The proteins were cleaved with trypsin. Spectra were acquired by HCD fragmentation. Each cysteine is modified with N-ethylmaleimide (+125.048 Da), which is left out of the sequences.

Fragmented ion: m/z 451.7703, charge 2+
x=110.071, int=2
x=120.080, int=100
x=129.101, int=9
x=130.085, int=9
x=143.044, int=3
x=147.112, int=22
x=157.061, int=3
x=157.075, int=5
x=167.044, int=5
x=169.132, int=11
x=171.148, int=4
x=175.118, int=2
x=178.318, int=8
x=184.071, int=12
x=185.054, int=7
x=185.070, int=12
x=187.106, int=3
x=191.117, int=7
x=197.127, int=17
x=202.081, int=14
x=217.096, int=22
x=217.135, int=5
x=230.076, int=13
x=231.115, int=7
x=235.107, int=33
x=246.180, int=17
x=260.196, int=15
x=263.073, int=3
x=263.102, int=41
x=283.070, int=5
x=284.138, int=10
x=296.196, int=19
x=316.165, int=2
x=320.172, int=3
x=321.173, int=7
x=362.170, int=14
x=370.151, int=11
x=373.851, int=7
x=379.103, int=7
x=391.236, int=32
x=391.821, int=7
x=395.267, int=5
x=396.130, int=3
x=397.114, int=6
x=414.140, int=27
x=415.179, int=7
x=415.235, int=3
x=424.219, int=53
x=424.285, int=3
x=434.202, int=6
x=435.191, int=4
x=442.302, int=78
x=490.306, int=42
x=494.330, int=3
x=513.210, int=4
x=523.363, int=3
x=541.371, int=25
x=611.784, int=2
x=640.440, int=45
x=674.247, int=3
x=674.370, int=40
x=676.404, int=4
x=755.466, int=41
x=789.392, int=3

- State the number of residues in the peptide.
  8 residues in total.

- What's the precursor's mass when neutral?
  Subtract 1.00728 from the m/z and multiply the result by 2: 901.526 Da.

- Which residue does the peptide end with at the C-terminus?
  It is lysine (K).

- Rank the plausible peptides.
  FDVVPVVK
Confidence: confident, 99%

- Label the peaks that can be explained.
  120.080 -> immonium F, 129.101 -> y1-H2O, 130.085 -> y1-NH3, 147.112 -> y1, 169.132 -> int. VP-CO, 197.127 -> int. VP, 235.107 -> a2, 246.180 -> y2, 263.102 -> b2, 296.196 -> int. VVP, 362.170 -> b3, 395.267 -> int. VVPV, 442.302 -> y4, 541.371 -> y5, 640.440 -> y6, 755.466 -> y7

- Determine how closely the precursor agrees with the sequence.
  From the calculated m/z, 451.7709, an error of -1.4 ppm follows.

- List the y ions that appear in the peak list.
  y1, y2, y4, y5, y6 and y7.

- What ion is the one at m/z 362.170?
  What appears at m/z 362.170 is b3, namely the first 3 residues (FDV), charge 1+.

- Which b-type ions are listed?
  b2 and b3.